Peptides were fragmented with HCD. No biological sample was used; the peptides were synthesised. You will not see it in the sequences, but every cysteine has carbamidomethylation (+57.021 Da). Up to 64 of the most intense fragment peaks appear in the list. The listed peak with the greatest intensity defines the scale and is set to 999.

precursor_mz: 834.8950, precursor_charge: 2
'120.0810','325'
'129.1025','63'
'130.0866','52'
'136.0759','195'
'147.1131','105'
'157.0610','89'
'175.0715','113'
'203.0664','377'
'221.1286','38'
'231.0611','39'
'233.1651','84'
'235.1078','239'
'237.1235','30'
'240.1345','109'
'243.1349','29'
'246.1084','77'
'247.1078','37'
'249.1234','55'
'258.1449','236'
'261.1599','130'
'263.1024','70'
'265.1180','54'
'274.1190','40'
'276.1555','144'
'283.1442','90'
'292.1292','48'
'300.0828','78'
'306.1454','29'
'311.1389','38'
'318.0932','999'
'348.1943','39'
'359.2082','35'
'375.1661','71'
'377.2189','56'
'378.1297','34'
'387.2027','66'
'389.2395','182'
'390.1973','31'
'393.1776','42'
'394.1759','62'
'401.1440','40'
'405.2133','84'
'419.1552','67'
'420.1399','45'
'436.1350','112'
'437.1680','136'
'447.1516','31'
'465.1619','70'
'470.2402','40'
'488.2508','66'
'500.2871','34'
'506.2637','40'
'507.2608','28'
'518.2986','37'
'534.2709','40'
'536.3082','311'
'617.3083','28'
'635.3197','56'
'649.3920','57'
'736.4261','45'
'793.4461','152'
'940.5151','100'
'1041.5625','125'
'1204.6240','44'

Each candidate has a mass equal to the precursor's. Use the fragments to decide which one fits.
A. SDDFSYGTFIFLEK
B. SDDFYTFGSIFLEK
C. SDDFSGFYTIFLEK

(B)
Count of matched b and y ions: 9 for A, 13 for B and 9 for C.

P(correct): 99%
Peak labels: 147.1131 -> y1 | 276.1555 -> y2 | 389.2395 -> y3 | 536.3082 -> y4 | 649.3920 -> y5 | 736.4261 -> y6 | 793.4461 -> y7 | 940.5151 -> y8 | 1041.5625 -> y9 | 1204.6240 -> y10 | 203.0664 -> b2 | 318.0932 -> b3 | 465.1619 -> b4 | 129.1025 -> y1-H2O | 130.0866 -> y1-NH3 | 258.1449 -> y2-H2O | 518.2986 -> y4-H2O | 300.0828 -> b3-H2O | 447.1516 -> b4-H2O | 175.0715 -> a2 | 437.1680 -> a4 | 221.1286 -> int. TF-CO | 231.0611 -> int. DD | 233.1651 -> int. IF-CO | 235.1078 -> int. DF-CO | 237.1235 -> int. YT-CO | 243.1349 -> int. LE | 247.1078 -> int. YT-H2O | 249.1234 -> int. TF | 261.1599 -> int. IF | 263.1024 -> int. DF | 265.1180 -> int. YT | 274.1190 -> int. FGS-H2O | 283.1442 -> int. FY-CO | 292.1292 -> int. FGS | 306.1454 -> int. TFG | 311.1389 -> int. FY | 348.1943 -> int. SIF | 378.1297 -> int. DDF | 393.1776 -> int. TFGS | 405.2133 -> int. FGSI | 120.0810 -> F immonium | 136.0759 -> Y immonium